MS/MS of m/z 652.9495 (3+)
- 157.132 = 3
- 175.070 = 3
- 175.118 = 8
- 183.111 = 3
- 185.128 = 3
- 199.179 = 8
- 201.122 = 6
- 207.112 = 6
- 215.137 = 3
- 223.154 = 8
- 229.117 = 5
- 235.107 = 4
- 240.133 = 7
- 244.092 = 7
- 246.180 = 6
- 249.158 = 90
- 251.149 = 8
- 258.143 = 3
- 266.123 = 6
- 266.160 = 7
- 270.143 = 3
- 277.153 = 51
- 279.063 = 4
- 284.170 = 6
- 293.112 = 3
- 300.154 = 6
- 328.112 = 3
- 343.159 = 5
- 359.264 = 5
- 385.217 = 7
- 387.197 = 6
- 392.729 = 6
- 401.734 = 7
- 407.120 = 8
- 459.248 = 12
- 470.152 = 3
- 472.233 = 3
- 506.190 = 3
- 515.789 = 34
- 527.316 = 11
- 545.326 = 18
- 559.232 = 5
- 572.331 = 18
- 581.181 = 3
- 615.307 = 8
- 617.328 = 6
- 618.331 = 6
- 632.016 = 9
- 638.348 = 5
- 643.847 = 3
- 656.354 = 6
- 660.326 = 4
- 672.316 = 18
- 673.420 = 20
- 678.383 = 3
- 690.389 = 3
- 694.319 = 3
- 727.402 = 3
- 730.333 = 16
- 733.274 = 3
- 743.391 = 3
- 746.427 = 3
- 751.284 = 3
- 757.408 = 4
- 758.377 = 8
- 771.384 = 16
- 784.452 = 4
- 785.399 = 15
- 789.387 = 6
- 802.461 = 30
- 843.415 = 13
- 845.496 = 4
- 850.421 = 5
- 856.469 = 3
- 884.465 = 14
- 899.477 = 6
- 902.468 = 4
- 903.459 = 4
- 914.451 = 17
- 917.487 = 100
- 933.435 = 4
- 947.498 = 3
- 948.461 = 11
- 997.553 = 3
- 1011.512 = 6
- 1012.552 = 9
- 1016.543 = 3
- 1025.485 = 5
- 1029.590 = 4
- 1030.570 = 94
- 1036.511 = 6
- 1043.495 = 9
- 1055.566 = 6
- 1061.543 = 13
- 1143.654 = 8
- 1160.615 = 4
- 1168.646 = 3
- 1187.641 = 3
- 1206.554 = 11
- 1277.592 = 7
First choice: SSM[Dioxidation]DQVAYEALDTETHK (uncertain, 40%)
Ion assignments: 914.45 y8; 730.33 y6; 843.42 y7; 1206.55 y10; 1043.50 y9; 615.31 y5; 1277.59 y11; 266.16 y2-H2O; 385.22 y3; 284.17 y2; 1025.49 y9-H2O; 733.27 b7-H2O; 175.07 b2; 581.18 b5; 751.28 b7

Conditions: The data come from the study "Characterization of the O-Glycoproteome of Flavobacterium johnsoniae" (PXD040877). Species of origin: Flavobacterium johnsoniae UW101. Conditions of this sample: strain: UW101; material: soluble fraction; extract: SDS-PAGE gel bands, trypsin digest. Enzymatic digestion was performed using trypsin. Instrument: Orbitrap Fusion Lumos.